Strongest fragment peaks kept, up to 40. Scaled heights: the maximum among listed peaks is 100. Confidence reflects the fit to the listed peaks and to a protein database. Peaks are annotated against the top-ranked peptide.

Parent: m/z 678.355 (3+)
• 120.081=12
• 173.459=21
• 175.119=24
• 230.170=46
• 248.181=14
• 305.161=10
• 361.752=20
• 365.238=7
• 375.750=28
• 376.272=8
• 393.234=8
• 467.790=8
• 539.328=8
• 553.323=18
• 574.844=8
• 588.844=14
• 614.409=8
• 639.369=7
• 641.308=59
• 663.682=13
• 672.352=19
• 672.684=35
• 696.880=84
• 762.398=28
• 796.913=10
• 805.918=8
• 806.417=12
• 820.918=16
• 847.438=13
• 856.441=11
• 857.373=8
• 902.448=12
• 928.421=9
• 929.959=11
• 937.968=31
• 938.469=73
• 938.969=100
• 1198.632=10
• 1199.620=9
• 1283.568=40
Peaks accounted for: 696.880 (b9^2), 641.308 (y5), 230.170 (whole tag), 1283.568 (y12), 672.684 (parent-17^3), 762.398 (b10^2), 375.750 (b2^2), 175.119 (y1), 672.352 (parent-18^3), 553.323 (b6^2), 820.918 (y13^2), 588.844 (b7^2), 847.438 (b12-18^2), 120.081 (Imm-F), 806.417 (b11^2 iso1), 856.441 (b12^2), 305.161 (y2-17), 796.913 (b11-18^2), 928.421 (y8), 393.234 (b1), 805.918 (b11^2), 467.790 (b4^2), 365.238 (a1), 639.369 (b8^2)
Best match: (tmt)-YK(tmt)PSGNATDMSTFR (prob. 99%)
Modifications: a TMT 6/10/11-plex tag on the N-terminus and a TMT 6/10/11-plex tag on K2
Chemical formula: C83[13C]8H143N21[15N]2O27S
Calculated mass: 2032.0454 Da
Cleavages seen: 11 of 13
Source protein: Intraflagellar transport protein 81 homolog (IFT81, Q8WYA0)
Location: 74-87
Observed mass: 2032.043 Da

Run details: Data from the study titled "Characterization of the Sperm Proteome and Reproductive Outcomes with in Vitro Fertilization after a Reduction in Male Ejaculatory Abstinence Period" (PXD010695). In terms of species, the sample is from Homo sapiens. Sample conditions: material: sperm from semen; clinical group: normal. Enzyme: trypsin. MS2 spectra: HCD, acquired on Orbitrap Fusion.